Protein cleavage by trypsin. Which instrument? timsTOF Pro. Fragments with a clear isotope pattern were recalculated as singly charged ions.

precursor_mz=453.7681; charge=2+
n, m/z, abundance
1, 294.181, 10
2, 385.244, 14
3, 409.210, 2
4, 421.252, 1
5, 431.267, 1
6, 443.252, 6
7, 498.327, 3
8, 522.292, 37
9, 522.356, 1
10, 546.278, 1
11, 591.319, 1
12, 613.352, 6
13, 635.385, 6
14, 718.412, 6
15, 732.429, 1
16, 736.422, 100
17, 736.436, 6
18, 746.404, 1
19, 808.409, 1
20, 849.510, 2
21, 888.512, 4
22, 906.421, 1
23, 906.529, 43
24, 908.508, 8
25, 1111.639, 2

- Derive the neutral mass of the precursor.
  With 1.00728 as the proton mass, (m/z − 1.00728) × 2 = 905.522 Da.

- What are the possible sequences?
  GIK(+86.04)LDFK (confidence 90%)

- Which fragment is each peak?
  294.181 y2, 409.210 y3, 522.292 y4, 736.422 y5, 849.510 y6, 385.244 b3, 498.327 b4, 613.352 b5, 718.412 y5-H2O, 906.529 parent, 443.252 K(+86.04)LD internal

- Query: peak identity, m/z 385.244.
  The ion at m/z 385.244 is b3, corresponding to the first 3 residues (GIK), charge 1+.

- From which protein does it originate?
  Protein FAM151A (Fam151a, Q8QZW3), residues 143 to 149; number of other genes with the same peptide: 1.

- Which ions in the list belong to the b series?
  b3, b4 and b5.